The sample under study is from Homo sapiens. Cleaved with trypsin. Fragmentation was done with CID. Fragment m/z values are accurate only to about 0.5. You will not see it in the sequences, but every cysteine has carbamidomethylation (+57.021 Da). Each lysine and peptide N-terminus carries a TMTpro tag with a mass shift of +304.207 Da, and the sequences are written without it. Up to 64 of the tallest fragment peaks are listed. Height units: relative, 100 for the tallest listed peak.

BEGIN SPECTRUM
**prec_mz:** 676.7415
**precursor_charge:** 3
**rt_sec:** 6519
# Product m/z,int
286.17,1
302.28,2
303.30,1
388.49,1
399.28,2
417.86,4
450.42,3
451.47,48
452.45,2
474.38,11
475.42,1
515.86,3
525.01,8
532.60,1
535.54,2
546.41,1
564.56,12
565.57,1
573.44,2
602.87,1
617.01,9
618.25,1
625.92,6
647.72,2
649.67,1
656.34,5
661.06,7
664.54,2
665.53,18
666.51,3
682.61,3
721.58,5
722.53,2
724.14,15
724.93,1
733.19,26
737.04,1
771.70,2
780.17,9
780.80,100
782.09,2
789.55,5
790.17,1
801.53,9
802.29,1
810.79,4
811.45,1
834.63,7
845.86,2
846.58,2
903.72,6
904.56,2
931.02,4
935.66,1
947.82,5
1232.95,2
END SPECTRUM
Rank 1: SSELIITDSITLK - almost certain
Mods: only the fixed ones
Calculated monoisotopic mass: 2027.2011 Da
Precursor error: +0.8 ppm
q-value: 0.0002
Species: Homo sapiens
Precursor neutral mass: 2027.203 Da
Order not shown by the fragments: S1-L4, D8-S9
Peak identities: {"451.47": "y1", "452.45": "y1+i", "474.38": "b6²⁺", "525.01": "b7²⁺", "564.56": "y2", "565.57": "y2+i", "573.44": "b8-H2O²⁺", "617.01": "b9-H2O²⁺", "625.92": "b9²⁺", "665.53": "y3", "666.51": "y3+i", "682.61": "b10²⁺", "721.58": "b4", "722.53": "b4+i", "724.14": "b11-H2O²⁺", "733.19": "b11²⁺", "780.80": "b12-H2O²⁺", "789.55": "b12²⁺", "834.63": "b5", "947.82": "b6"}